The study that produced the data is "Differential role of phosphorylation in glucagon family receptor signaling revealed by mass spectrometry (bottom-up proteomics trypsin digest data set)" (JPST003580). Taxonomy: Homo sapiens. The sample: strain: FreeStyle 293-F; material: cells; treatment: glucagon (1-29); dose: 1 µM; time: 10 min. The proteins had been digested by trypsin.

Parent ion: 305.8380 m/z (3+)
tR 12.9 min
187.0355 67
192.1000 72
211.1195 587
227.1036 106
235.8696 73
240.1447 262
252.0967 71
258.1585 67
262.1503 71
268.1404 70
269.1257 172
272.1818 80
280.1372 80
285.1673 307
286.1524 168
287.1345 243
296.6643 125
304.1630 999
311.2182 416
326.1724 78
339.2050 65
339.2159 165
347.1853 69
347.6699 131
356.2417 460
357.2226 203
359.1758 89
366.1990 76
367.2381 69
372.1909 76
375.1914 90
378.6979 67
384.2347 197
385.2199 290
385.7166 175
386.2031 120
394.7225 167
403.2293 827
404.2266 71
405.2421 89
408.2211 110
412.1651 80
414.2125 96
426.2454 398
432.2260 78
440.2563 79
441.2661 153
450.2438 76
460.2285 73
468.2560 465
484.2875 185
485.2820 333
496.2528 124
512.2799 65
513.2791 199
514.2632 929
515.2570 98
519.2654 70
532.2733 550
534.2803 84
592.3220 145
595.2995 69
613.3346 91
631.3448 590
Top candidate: (cam)-ARVEVER
Match confidence: 75%
Matched peaks: 304.16 = y(2); 403.23 = y(3); 532.27 = y(4); 631.34 = y(5); 211.12 = y(5)^3; 285.17 = b(2); 384.23 = b(3); 513.28 = b(4); 286.15 = y(2)-18; 287.13 = y(2)-17; 385.22 = y(3)-18; 386.20 = y(3)-17; 514.26 = y(4)-18; 613.33 = y(5)-18; 385.72 = y(6)-17^2; 268.14 = b(2)-17; 496.25 = b(4)-17; 356.24 = a(3); 485.28 = a(4); 484.29 = internal RVEV